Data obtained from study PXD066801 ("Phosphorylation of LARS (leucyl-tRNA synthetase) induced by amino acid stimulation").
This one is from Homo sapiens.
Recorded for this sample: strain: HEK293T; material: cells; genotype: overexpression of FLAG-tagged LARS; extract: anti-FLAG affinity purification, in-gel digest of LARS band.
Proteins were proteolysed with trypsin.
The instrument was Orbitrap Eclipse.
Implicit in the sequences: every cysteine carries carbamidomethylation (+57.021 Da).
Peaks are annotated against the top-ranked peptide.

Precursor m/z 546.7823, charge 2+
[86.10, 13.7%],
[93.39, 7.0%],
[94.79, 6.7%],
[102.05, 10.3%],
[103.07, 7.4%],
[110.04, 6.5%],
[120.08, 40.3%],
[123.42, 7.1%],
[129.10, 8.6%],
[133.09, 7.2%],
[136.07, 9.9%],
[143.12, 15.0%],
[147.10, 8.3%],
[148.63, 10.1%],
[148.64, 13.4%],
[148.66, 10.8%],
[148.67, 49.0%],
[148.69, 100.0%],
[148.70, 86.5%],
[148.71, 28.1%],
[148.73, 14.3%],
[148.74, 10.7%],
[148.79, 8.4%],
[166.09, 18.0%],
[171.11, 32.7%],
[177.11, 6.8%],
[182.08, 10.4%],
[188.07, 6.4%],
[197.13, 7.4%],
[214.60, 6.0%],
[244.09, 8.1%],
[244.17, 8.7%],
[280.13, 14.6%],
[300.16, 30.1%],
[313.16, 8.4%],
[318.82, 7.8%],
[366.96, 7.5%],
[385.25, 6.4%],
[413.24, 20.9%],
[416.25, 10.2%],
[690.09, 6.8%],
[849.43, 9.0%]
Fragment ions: 166.09 = y(1), 280.13 = y(2), 171.11 = b(2), 300.16 = b(3), 413.24 = b(4), 143.12 = a(2), 385.25 = a(4), 86.10 = imm L/I, 102.05 = imm E, 120.08 = imm F
Peptide: GLELIASENF (almost certain)
Modifications: none; Formula: C49H77N11O17; Calculated monoisotopic mass: 1091.5499 Da; Error: +0.1 ppm; Intensity explained: 29%; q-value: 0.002